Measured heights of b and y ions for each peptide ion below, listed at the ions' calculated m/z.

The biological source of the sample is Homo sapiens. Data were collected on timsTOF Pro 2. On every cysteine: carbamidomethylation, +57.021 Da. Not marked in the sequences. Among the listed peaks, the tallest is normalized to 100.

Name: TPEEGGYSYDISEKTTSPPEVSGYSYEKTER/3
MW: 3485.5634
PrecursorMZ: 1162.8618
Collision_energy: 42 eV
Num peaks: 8
734.299 14 b(7)+
821.391 97 y(14)++
864.907 54 y(15)++
1099.422 34 b(10)+
1134.513 62 b(21)++
1219.559 76 y(10)+
1299.538 100 b(12)+
1644.739 14 y(29)++

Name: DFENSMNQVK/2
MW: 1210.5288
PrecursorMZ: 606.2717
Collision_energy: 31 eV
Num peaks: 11
263.103 50 b(2)+
374.240 87 y(3)+
392.145 63 b(3)+
488.283 44 y(4)+
593.220 55 b(5)+
619.323 78 y(5)+
706.355 96 y(6)+
820.398 20 y(7)+
838.304 33 b(7)+
949.441 100 y(8)+
1065.431 30 b(9)+

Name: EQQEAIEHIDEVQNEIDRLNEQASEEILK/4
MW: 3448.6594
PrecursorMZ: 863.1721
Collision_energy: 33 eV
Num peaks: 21
258.108 57 b(2)+
386.167 76 b(3)+
539.762 71 b(9)++
631.366 96 y(5)+
718.398 53 y(6)+
772.899 46 y(13)++
775.360 100 b(13)++
789.435 72 y(7)+
829.441 92 y(14)++
832.382 39 b(14)++
893.963 56 y(15)++
917.494 54 y(8)+
950.984 69 y(16)++
953.445 75 b(16)++
965.432 40 b(8)+
1015.013 94 y(17)++
1064.548 60 y(18)++
1089.009 94 b(18)++
1186.582 69 y(20)++
1273.663 24 y(11)+
1322.586 12 b(11)+